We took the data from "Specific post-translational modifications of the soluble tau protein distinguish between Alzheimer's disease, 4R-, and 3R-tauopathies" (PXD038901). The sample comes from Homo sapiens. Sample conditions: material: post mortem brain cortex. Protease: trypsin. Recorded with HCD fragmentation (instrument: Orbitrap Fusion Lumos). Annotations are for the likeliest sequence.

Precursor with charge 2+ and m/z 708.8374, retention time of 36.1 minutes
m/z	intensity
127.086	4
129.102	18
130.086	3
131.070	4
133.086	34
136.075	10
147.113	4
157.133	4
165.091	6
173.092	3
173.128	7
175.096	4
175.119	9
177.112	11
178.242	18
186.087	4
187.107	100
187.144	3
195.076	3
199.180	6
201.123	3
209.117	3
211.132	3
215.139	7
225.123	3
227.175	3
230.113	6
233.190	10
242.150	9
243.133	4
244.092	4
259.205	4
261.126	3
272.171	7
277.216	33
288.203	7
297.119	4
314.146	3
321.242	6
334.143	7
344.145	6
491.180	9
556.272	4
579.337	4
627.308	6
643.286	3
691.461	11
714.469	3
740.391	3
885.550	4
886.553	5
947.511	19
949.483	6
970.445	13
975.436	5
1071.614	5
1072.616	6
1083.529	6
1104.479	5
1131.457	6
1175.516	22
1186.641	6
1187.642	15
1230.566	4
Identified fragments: 187.11 y2, 334.14 y3, 243.13 b2, 556.27 b5, 627.31 b6, 740.39 b7, 970.45 b9, 1083.53 b10, 1230.57 b11, 225.12 b2-H2O, 215.14 a2, 314.15 internal QGQ, 344.15 internal IDD, 491.18 internal DDLM(ox)
Proposed sequence: LEQGQAIDDLM(ox)PA
Match confidence: 0.99
Could also be: nothing close
Calculated monoisotopic mass: 1415.6602 Da | Share of listed intensity explained: 31% | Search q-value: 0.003 | Protein match: Creatine kinase B-type (CKB, P12277) | Position in protein: 367-379 | Measured neutral mass: 1415.660 Da | Peptide ends: one end was not made by the enzyme | Residues the ladder does not order: L1-E2, Q3-Q5, P12-A13